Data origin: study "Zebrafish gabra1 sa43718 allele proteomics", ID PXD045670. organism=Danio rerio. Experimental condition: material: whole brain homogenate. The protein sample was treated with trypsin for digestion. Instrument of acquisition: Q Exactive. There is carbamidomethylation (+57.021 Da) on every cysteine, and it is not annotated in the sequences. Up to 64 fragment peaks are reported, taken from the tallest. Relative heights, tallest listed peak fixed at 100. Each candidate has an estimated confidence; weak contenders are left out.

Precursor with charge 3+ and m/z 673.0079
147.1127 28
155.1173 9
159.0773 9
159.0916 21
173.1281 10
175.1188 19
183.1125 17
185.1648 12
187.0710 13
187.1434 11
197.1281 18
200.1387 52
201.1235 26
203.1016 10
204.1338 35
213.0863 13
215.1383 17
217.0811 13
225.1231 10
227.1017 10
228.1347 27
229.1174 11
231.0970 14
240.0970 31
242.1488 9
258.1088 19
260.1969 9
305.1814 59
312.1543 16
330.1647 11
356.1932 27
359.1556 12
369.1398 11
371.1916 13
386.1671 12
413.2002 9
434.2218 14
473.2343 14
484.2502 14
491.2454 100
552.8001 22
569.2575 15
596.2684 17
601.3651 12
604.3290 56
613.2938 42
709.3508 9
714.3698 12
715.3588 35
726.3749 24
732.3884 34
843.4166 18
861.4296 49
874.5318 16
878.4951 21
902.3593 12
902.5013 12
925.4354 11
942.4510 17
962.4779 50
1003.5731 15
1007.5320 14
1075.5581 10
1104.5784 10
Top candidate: NLQQEITDLTEQLGETGK, probability 99%
Modifications: none
Precursor error: +0.4 ppm
Bond coverage: 15 of 17
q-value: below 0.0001
Taxon: Danio rerio
Ion assignments: y5 491.25; y3 305.18; y6 604.33; a2 200.14; y9 962.48; y8 861.43; b5 613.29; y7-NH3 715.36; y2 204.13; y7 732.39; int. QE-H2O 240.10; y1 147.11; b2 228.13; b3 356.19; int. DL-CO 201.12; b6 726.37; int. QE 258.11; int. IT-H2O 197.13; y8-H2O 843.42; b8 942.45; b5-NH3 596.27; int. IT 215.14; int. ITD-H2O 312.15; y5-H2O 473.23; y4 434.22; b4 484.25; int. TE 231.10; int. GE 187.07; int. TE-H2O 213.09; int. QEI 371.19; int. TD 217.08; int. TEQ 359.16; int. QQE 386.17; y7-H2O 714.37; int. ITD 330.16; int. DL 229.12; int. IT-CO 187.14; y10 1075.56; int. TE-CO 203.10; int. TG 159.08; int. LQ 242.15; b6-NH3 709.35